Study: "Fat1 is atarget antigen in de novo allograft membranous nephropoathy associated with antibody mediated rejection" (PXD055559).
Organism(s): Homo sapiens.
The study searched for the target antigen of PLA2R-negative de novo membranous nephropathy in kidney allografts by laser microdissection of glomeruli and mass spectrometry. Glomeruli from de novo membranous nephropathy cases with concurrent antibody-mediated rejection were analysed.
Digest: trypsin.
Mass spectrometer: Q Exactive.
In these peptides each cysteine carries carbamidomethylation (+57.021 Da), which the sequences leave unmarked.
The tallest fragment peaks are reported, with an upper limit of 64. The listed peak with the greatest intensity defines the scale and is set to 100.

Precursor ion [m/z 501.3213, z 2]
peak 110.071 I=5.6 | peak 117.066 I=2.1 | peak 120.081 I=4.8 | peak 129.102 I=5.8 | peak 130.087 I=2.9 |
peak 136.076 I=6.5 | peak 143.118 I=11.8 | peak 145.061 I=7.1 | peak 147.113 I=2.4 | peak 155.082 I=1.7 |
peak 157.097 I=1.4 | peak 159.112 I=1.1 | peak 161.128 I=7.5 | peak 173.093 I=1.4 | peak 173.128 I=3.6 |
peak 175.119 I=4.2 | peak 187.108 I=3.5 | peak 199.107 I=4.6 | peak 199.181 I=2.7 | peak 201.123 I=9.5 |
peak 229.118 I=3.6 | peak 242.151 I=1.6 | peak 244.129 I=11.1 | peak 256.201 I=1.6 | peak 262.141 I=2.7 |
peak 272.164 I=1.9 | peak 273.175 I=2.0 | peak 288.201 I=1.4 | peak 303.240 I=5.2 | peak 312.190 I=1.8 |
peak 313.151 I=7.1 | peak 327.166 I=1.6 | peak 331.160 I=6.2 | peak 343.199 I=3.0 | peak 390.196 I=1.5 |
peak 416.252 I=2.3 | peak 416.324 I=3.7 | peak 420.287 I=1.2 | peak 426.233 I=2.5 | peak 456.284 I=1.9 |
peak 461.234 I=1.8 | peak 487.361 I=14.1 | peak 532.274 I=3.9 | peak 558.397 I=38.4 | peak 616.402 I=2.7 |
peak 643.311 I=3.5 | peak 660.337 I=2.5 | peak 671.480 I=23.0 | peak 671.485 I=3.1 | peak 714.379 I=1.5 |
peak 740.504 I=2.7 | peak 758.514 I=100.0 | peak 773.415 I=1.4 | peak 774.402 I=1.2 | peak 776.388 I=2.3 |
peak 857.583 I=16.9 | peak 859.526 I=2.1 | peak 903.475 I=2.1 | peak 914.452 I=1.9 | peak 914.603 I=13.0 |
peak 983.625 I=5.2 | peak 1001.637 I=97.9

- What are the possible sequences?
  SGVSLAALK(+28.03)K (90%)

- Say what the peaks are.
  {"117.066": "a2", "129.102": "y1-H2O", "130.087": "y1-NH3", "145.061": "b2", "147.113": "y1", "157.097": "GV internal", "159.112": "VS-CO internal", "173.128": "SL-CO internal", "187.108": "VS internal", "201.123": "SL internal", "244.129": "b3", "303.240": "y2", "313.151": "b4-H2O", "331.160": "b4", "343.199": "SLAA internal", "416.324": "y3", "420.287": "y8-H2O 2+", "426.233": "b5-H2O", "487.361": "y4", "558.397": "y5", "671.480": "y6", "740.504": "y7-H2O", "758.514": "y7", "857.583": "y8", "914.603": "y9", "1001.637": "precursor"}